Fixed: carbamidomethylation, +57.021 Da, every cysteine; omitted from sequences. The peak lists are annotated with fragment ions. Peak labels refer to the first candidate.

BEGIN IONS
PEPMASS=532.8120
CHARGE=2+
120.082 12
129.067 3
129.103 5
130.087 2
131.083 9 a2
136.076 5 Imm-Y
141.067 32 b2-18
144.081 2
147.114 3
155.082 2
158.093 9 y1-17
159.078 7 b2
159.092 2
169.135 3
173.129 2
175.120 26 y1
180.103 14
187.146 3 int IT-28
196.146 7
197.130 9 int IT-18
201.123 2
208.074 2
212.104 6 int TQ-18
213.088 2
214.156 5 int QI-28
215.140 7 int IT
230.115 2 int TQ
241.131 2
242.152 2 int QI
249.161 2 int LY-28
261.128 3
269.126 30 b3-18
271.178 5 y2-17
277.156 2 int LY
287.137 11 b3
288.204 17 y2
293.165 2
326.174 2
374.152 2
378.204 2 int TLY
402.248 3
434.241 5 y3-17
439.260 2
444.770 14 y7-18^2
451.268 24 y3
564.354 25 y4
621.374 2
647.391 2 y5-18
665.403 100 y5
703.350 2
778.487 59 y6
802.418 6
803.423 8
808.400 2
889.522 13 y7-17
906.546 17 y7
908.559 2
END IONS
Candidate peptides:
- GTQITLYLR (confident, 99%)
PTMs: none
Elemental formula: C48H81N13O14
Precursor error: +6.4 ppm
Cleavages seen: 7 of 8
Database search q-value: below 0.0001
Stretches of unproven order: G1-T2

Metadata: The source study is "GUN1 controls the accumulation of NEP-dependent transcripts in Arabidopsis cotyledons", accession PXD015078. The material is from Arabidopsis thaliana. Recorded for this sample: strain: Col-0; genotype: wild type; material: seedlings (cotyledons); treatment: lincomycin; time: 6 days after sowing; extract: soluble protein fraction. The digest was prepared with trypsin. The instrument in this experiment was Q Exactive.